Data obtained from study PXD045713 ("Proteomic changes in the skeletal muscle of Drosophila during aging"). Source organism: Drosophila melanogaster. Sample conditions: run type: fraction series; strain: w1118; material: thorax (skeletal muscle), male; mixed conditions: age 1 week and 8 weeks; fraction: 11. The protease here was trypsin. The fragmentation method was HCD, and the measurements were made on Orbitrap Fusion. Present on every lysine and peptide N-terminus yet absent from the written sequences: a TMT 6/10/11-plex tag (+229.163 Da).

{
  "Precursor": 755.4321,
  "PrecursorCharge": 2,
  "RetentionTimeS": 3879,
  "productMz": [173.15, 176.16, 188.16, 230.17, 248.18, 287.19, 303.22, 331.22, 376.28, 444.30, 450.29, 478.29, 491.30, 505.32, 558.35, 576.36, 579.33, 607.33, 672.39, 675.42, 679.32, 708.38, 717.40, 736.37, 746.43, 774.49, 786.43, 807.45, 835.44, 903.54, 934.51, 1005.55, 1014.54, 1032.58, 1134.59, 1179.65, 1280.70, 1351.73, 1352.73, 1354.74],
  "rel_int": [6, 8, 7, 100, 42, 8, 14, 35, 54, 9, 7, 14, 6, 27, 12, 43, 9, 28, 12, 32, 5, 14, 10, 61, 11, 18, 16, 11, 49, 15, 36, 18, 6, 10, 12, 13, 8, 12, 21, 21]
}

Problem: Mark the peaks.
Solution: 376.28 y1 +K | 505.32 y2 +E | 576.36 y3 +A | 675.42 y4 +V | 774.49 y5 +V | 903.54 y6 +E | 1032.58 y7 +E | 1179.65 y8 +F | 331.22 b1 +T | 478.29 b2 +F | 607.33 b3 +E | 736.37 b4 +E | 835.44 b5 +V | 934.51 b6 +V | 1005.55 b7 +A | 1134.59 b8 +E | 558.35 y3-H2O | 303.22 a1 | 450.29 a2 | 579.33 a3 | 708.38 a4 | 807.45 a5 | 746.43 precursor-H2O++ | 230.17 whole tag

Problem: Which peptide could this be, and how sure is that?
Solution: TFEEVVAEK (0.99)

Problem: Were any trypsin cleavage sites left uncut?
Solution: No missed cleavages.